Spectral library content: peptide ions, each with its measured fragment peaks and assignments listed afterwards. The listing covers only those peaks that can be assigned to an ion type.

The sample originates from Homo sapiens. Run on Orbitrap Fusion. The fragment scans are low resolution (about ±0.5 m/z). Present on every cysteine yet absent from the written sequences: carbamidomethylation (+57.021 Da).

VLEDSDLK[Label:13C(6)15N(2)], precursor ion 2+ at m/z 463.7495
m=137.1 h=351 = y1-H2O, m=155.1 h=332 = y1
m=185.1 h=999 = a2, m=213.1 h=211 = b2
m=250.2 h=98 = y2-H2O, m=268.2 h=592 = y2
m=365.1 h=88 = y3-H2O, m=383.2 h=129 = y3
m=452.2 h=34 = y4-H2O, m=470.2 h=262 = y4
m=471.2 h=49 = y4 isotope, m=585.3 h=213 = y5
m=586.3 h=54 = y5 isotope, m=696.3 h=172 = y6-H2O
m=714.3 h=475 = y6, m=715.3 h=206 = y6 isotope
m=827.4 h=258 = y7, m=828.4 h=117 = y7 isotope
Reliability: confident, 99%

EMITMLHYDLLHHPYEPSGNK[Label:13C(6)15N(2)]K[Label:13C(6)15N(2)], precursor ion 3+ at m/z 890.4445
m=233.0 h=373 = a2, m=243.1 h=161 = b2-H2O
m=261.0 h=374 = b2, m=374.2 h=156 = b3
m=457.1 h=135 = b4-H2O, m=475.2 h=149 = b4
m=587.0 h=258 = y10 2+, m=646.4 h=375 = y6
m=766.3 h=150 = y19 3+, m=775.4 h=133 = y7
m=817.8 h=143 = b13 2+, m=856.4 h=138 = b7
m=884.6 h=198 = p-H2O 3+, m=907.6 h=280 = y15 2+
m=938.4 h=131 = y8, m=976.0 h=546 = y16 2+
m=1001.4 h=180 = b8-H2O, m=1018.4 h=164 = y9-NH3
m=1032.5 h=315 = y17 2+, m=1035.5 h=999 = y9
m=1036.4 h=375 = y9 isotope, m=1134.5 h=307 = b9
m=1135.5 h=142 = b9 isotope, m=1148.6 h=224 = y19 2+
m=1172.5 h=157 = y10, m=1173.4 h=139 = y10 isotope
m=1247.5 h=143 = b10, m=1360.5 h=185 = b11
m=1497.6 h=199 = b12, m=1498.6 h=173 = b12 isotope
Reliability: confident, 99%